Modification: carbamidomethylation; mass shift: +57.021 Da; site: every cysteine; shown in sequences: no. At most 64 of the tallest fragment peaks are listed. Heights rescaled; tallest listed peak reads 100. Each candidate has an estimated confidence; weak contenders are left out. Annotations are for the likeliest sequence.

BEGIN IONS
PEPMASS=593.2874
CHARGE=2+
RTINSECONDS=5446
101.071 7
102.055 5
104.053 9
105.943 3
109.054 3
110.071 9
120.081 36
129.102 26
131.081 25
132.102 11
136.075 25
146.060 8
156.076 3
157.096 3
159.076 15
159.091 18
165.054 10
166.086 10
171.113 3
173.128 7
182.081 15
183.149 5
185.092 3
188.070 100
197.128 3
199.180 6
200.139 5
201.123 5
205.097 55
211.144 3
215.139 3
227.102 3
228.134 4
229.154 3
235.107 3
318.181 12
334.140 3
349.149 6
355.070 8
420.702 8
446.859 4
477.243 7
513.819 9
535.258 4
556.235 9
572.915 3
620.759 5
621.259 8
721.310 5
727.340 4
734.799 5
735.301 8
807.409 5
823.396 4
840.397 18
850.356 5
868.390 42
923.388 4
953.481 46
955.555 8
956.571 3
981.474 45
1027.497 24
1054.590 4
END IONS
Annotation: Imm-E at 102.055, Imm-F at 120.081, a2 at 131.081, Imm-Y at 136.075, b2 at 159.076, Imm-W at 159.091, y1 at 205.097, y2 at 318.181, internal-EGF at 334.140, b5 at 535.258, y6 at 807.409, a8 at 840.397, b8 at 868.390, a9 at 953.481, b9 at 981.474, y8 at 1027.497
Likeliest peptide: SAGYREGFLW
Assignment confidence: secure, 99%
Modified residues: none
Bonds covered: 5 of 9
Taxon: Homo sapiens
Measured neutral mass: 1184.560 Da
Order not shown by the fragments: S1-A2, G3-Y4, E6-F8

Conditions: The material is from Homo sapiens. Sample conditions: material: prefrontal cortex, sarkosyl-insoluble filament extract; clinical group: FTLD-TDP type C; extract: sarkosyl-insoluble, chymotrypsin digest; fraction: 4. Enzyme: chymotrypsin. The instrument was Q Exactive Plus, and the fragmentation method was HCD.